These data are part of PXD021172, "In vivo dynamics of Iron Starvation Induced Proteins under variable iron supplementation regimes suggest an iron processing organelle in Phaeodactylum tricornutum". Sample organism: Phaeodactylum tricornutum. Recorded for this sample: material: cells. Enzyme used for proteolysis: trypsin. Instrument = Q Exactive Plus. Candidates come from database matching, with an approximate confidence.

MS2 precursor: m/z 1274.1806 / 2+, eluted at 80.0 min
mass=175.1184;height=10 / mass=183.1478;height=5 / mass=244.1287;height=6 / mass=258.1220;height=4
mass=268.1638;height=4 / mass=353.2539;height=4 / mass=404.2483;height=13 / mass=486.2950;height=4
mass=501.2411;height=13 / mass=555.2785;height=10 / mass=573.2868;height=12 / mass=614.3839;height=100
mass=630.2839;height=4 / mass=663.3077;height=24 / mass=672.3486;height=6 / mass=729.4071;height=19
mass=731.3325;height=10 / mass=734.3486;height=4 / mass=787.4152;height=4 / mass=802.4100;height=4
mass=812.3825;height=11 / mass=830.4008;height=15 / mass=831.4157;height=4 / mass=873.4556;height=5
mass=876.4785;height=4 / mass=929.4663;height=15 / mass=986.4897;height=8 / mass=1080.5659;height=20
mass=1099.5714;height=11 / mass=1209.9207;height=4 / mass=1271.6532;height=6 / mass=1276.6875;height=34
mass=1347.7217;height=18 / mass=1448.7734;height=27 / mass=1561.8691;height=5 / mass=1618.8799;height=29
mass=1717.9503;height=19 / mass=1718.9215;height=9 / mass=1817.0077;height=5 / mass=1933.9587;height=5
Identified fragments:
- internal KD, 244.1287
- b2, 258.1220
- internal APV, 268.1638
- y4, 404.2483
- b4, 501.2411
- y6, 614.3839
- b5, 630.2839
- internal PVGFFD, 663.3077
- y7, 729.4071
- b6, 731.3325
- a7, 802.4100
- b7-H2O, 812.3825
- b7, 830.4008
- y8, 876.4785
- b8, 929.4663
- b9, 986.4897
- y10, 1080.5659
- b10, 1099.5714
- b12, 1271.6532
- y12, 1276.6875
- y13, 1347.7217
- y14, 1448.7734
- y16, 1618.8799
- y17, 1717.9503
- y18, 1817.0077
- b18, 1933.9587
Top candidate: AWKDETVVGITAPVGFFDPLGLSK (prob. 99%)
Molecular formula: C120H183N27O34; Monoisotopic mass: 2546.3421 Da; Bond coverage: 15 of 23; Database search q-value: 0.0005; Order not shown by the fragments: A1-W2, K3-D4, P13-V14, G15-F16, P19-L20, G21-K24